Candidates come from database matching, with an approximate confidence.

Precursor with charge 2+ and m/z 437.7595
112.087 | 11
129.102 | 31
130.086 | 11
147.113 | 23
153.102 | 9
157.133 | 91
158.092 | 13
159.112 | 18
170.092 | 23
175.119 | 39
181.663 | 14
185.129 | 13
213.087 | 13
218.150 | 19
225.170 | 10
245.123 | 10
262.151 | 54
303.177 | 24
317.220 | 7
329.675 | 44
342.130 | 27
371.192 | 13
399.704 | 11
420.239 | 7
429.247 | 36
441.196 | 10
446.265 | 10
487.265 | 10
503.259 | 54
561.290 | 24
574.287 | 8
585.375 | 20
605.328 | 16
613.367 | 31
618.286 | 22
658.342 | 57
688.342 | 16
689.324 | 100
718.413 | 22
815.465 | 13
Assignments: imm R-NH3 112.087, y1-NH3 158.092, y1 175.119, y2-NH3 245.123, y2 262.151, p-NH3^2 429.247, a5 585.375, y5 605.328, b5 613.367, y6 718.413
ID: RIITESR (prob. 98%)
Matched intensity: 25%; Protein's organism: Mycobacterium tuberculosis; Neutral mass: 873.504 Da
Likely co-fragmented peptide: GGTPDEVAK, 2+, precursor 437.22. Ions: y1 147.113, y2 218.150, y3 317.220, y4 446.265, y5 561.290, y6 658.342

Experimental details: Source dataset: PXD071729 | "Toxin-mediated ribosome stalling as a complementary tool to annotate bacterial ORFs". The sample originates from Mycobacterium tuberculosis H37Rv. Digest: trypsin. The peptides were measured on Orbitrap Eclipse.